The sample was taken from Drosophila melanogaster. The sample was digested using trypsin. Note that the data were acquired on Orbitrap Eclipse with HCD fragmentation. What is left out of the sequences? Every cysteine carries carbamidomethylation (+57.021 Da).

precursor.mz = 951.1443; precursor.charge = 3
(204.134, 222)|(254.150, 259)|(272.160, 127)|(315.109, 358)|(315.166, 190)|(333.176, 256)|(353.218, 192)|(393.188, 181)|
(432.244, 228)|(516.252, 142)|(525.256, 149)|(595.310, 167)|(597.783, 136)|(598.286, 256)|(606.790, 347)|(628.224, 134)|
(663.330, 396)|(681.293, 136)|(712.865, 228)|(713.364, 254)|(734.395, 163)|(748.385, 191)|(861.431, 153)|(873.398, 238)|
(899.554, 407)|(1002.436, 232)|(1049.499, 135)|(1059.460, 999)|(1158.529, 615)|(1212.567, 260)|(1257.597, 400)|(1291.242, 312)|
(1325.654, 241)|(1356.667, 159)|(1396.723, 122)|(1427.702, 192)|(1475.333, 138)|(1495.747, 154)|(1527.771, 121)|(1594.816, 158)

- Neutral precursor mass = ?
  2850.411 Da, where the mass equals 3 times (m/z − 1.00728).

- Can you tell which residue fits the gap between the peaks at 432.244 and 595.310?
  Measured gap 163.066 versus residue mass 163.063: a match to tyrosine (Y).

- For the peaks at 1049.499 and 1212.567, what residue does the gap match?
  The distance between the peaks is 163.068, which fits the residue mass of tyrosine (Y), 163.063.

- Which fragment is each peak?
  y9+ at 1059.460; y10+ at 1158.529; y11+ at 1257.597; b11++ at 663.330; b10++ at 606.790; b10+ at 1212.567; y3+ at 333.176; b6-NH3+ at 713.364; b11+ at 1325.654; y7+ at 873.398; y8+ at 1002.436; b12++ at 712.865; y4+ at 432.244; y2+ at 204.134; y13+ at 1427.702; b13++ at 748.385; y3-H2O+ at 315.166; y5+ at 595.310; y12+ at 1356.667; b14+ at 1594.816; b13+ at 1495.747; b7+ at 861.431; b9++ at 525.256; b9-H2O++ at 516.252; b10-H2O++ at 597.783; b9+ at 1049.499

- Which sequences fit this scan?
  1) FDRTPIMSTYLVAVVVGEYDYVEGK (99%)

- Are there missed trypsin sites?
  After R3; 1 in total.

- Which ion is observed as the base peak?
  m/z 1059.460 is y9+: the last 9 residues (GEYDYVEGK), charge 1+.

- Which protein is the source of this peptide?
  Puromycin-sensitive aminopeptidase (Psa-RC, E8NH92), residues 398 to 422 (shared; other genes: 2).